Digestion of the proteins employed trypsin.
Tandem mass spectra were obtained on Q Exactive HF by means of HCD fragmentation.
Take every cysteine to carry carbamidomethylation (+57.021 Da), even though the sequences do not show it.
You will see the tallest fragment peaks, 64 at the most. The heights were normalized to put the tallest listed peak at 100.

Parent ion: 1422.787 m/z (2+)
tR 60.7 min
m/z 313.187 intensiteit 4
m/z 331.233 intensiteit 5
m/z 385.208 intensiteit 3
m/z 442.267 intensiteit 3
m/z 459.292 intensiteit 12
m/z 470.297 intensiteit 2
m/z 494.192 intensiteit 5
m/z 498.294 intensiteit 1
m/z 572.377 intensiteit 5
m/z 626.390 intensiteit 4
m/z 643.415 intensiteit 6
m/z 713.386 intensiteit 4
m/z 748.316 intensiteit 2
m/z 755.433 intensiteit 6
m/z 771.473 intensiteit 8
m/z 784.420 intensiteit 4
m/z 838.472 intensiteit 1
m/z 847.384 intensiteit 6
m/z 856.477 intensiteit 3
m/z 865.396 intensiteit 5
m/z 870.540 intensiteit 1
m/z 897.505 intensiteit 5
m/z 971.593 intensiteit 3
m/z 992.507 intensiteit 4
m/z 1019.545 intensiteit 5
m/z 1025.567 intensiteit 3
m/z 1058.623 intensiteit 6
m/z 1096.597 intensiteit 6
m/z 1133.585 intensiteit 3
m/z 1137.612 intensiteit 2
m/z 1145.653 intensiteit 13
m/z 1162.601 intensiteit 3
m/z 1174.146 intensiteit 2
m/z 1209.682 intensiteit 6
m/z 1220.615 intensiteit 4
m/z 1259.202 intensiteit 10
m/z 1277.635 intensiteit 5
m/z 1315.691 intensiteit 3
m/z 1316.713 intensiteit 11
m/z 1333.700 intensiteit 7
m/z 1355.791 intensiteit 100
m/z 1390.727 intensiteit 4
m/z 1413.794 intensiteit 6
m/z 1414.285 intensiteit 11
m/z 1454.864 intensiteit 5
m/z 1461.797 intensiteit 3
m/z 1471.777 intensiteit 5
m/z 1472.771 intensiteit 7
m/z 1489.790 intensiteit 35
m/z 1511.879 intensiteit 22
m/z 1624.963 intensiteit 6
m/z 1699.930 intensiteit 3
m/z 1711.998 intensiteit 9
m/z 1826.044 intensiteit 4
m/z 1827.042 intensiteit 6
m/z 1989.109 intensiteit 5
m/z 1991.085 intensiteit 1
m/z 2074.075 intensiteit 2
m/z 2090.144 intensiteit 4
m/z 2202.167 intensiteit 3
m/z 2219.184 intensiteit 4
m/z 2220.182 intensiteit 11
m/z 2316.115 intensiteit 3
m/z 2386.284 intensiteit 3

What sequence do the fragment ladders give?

The precursor has m/z 1422.787 and charge 2+, which gives a neutral mass of 2843.559 Da.

y ladder, read from the C-terminal end, beginning with water plus a proton (19.018):
y 331.233: +312.215 = a gap consistent with R + R
y 459.292: +128.059 = Q
y 572.377: +113.085 = L/I
y 643.415: +71.038 = A
y 771.473: +128.058 = Q
y 870.540: +99.067 = V
y 971.593: +101.053 = T
y 1058.623: +87.030 = S
y 1145.653: +87.030 = S
y 1355.791: +210.138 = tentatively L/I + P, order unknown
y 1454.864: +99.073 = V
y 1511.879: +57.015 = G
y 1624.963: +113.084 = L/I
y 1711.998: +87.035 = S
y 1826.044: +114.046 = N
y 1989.109: +163.065 = Y
y 2090.144: +101.035 = T
y 2219.184: +129.040 = E
Step from the final y ion to the whole peptide (MH+): 625.38 = a stretch that the mass alone does not identify

b series, N-terminal end first, starting from the mass of a proton (1.007):
b 385.208: +384.201 = a stretch that the mass alone does not identify
b 498.294: +113.086 = L/I
b 626.390: +128.096 = K
b 755.433: +129.043 = E
b 856.477: +101.044 = T
b 1019.545: +163.068 = Y
b 1133.585: +114.040 = N
b 1220.615: +87.030 = S
b 1333.700: +113.085 = L/I
b 1390.727: +57.027 = G
b 1489.790: +99.063 = V
b 1699.930: +210.140 = tentatively L/I + P, order unknown
b 2202.167: +502.237 = a stretch that the mass alone does not identify
b 2386.284: +184.117 = tentatively A + L/I, order unknown

Sequence with mass gaps: <gap 384.201>LKETYNSLGV<gap 210.140>SSTVQALQ<gap 312.215>. Each L may be isoleucine.

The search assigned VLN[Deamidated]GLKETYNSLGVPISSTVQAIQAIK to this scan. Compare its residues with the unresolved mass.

VLN[Deamidated]G accounts for the 384.201 gap (calc. 384.201).
PI accounts for the 210.140 gap (calc. 210.137).
AIK accounts for the 312.215 gap (calc. 312.216).
The whole peptide comes to 2843.564 Da, against 2843.559 measured.

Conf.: secure
Assignments:
- y13, 1355.791
- b14, 1489.790
- y15, 1511.879
- y11, 1145.653
- y4, 459.292
- precursor-NH3++, 1414.285
- y25++, 1316.713
- y24++, 1259.202
- y17, 1711.998
- y7, 771.473
- b12, 1333.700
- b14-NH3, 1472.771
- y6, 643.415
- b7, 755.433
- y16, 1624.963
- y10, 1058.623
- y18 13C, 1827.042
- precursor-H2O++, 1413.794
- y14, 1454.864
- y5, 572.377
- y3, 331.233
- y19, 1989.109
- b9, 1019.545
- b14-H2O, 1471.777
- b13, 1390.727
- y18, 1826.044
- y20, 2090.144
- b6, 626.390
- QAI internal, 313.187
- b11, 1220.615
- y21, 2219.184
- b8, 856.477
- b16, 1699.930
- a14, 1461.797
- b10, 1133.585
- b21, 2202.167
- y9, 971.593
- b23, 2386.284
- b4, 385.208
- y4-NH3, 442.267
- b12-H2O, 1315.691
- y22++, 1174.146
- a5, 470.297
- y8, 870.540
- b8-H2O, 838.472
- b5, 498.294